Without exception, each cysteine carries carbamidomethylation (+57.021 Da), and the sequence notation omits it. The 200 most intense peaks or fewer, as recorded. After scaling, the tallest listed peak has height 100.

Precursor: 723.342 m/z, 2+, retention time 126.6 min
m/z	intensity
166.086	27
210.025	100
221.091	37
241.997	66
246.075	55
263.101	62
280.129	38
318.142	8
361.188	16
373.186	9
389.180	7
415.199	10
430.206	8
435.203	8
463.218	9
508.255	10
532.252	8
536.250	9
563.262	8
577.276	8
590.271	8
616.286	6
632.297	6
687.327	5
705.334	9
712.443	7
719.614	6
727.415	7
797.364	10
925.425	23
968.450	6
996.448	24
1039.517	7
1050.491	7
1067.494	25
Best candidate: YGPAFGGFAGAAVNF
ID confidence: near certain
PTMs: none
Share of listed intensity explained: 50%
Bond coverage: 10 of 14
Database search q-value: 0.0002
Source protein: EGF-like domain-containing protein (LOC106606371, A0A1S3S0Q1)
Organism: Salmo salar
Termini: one end was not made by the enzyme
Marked peaks:
263.101: y2-NH3
280.129: y2
221.091: b2
166.086: y1
1067.494: b12
996.448: b11
925.425: b10
361.188: y3-H2O
508.255: a5
797.364: b8
373.186: int(GPAF)
536.250: b5
430.206: int(PAFGG)
577.276: int(PAFGGF)
318.142: b3
389.180: b4
632.297: y7-NH3

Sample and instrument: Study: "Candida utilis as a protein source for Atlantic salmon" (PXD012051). Organism: Salmo salar. Recorded for this sample: material: blood plasma. Digestion of the proteins employed trypsin. Which instrument? Q Exactive.